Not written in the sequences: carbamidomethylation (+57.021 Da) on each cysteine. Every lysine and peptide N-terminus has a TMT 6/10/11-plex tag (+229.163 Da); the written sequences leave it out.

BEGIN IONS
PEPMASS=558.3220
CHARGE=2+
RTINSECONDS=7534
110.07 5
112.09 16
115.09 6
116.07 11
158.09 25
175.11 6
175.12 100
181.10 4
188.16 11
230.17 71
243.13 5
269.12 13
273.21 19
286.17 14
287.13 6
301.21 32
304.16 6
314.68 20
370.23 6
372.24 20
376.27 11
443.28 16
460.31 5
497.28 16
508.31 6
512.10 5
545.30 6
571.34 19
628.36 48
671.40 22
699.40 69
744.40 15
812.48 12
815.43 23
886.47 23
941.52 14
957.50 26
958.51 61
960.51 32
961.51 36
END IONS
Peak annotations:
  175.12 y1
  304.16 y2
  545.30 y5
  744.40 y7
  815.43 y8
  301.21 b1
  372.24 b2
  443.28 b3
  571.34 b4
  628.36 b5
  699.40 b6
  812.48 b7
  941.52 b8
  158.09 y1-NH3
  287.13 y2-NH3
  273.21 a1
  671.40 a6
  243.13 int IE
  112.09 immonium R-NH3
  230.17 intact tag
Interpretation: AAAQGAIER, 0.99
Modified residues: only the fixed ones; Chemical formula: C44[13C]4H83N14[15N]O15; Calculated monoisotopic mass: 1114.6298 Da; Share of listed intensity explained: 63%; Protein: Uncharacterized protein (CHLRE_18g749797v5, A0A2K3CNK3); Position in protein: 298-306; Precursor neutral mass: 1114.629 Da

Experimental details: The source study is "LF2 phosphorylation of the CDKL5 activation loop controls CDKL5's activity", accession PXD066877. The sample comes from Chlamydomonas reinhardtii. Proteins were cut into peptides with trypsin. Fragmentation technique: HCD.